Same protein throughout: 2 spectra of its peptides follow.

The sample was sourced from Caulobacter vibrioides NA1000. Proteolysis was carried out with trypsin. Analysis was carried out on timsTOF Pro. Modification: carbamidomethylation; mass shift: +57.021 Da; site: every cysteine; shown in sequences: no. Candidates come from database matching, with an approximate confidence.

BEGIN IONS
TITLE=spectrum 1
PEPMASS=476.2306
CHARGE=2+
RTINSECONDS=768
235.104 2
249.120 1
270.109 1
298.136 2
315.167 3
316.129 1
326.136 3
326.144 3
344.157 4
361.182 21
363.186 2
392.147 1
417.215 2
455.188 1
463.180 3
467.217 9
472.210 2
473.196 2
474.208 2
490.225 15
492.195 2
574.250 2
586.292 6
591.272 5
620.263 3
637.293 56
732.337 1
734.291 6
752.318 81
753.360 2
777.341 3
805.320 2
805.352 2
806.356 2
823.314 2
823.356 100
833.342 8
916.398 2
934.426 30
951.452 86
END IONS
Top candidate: KADFEGER
Assignment confidence: 99%
Fragment matches: [(361.182, "y3 +GER"), (490.225, "y4 +E"), (637.293, "y5 +F"), (752.318, "y6 +D"), (823.356, "y7 +A"), (315.167, "b3 +KAD"), (591.272, "b5 +FE"), (777.341, "b7 +GE"), (344.157, "y3-NH3"), (472.210, "y4-H2O"), (473.196, "y4-NH3"), (620.263, "y5-NH3"), (805.352, "y7-H2O"), (298.136, "b3-NH3"), (574.250, "b5-NH3"), (951.452, "precursor"), (392.147, "internal DFE"), (463.180, "internal ADFE")]

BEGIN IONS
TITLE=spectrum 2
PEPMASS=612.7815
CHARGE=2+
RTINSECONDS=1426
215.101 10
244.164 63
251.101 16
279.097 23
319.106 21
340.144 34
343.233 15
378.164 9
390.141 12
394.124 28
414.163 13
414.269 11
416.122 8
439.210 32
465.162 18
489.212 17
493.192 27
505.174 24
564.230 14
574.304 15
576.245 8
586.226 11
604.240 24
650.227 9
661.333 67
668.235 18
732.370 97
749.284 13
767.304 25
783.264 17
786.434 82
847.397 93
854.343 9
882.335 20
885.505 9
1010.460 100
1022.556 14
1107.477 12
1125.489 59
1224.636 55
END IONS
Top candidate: VDYDASCAVPK
Assignment confidence: 99%
Fragment matches: [(244.164, "y2 +PK"), (343.233, "y3 +V"), (414.269, "y4 +A"), (574.304, "y5 +C"), (661.333, "y6 +S"), (732.370, "y7 +A"), (847.397, "y8 +D"), (1010.460, "y9 +Y"), (1125.489, "y10 +D"), (215.101, "b2 +VD"), (378.164, "b3 +Y"), (493.192, "b4 +D"), (564.230, "b5 +A"), (882.335, "b8 +SCA"), (1107.477, "y10-H2O"), (251.101, "internal DY-CO"), (279.097, "internal DY"), (319.106, "internal ASC"), (390.141, "internal ASCA"), (394.124, "internal DYD"), (465.162, "internal DYDA")]
Likely co-fragmented peptide: MAHVPEGGSLVK/2 at m/z 612.82, with b3 340.144, b4 439.210, y8 786.434, y9 885.505, y10 1022.556

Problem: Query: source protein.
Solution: Lysozyme (spmX, A0A0H3C9Y4).

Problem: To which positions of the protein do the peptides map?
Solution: KADFEGER (123-130), VDYDASCAVPK (167-177).

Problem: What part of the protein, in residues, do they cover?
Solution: Sequence coverage: 19/431 residues, 4%.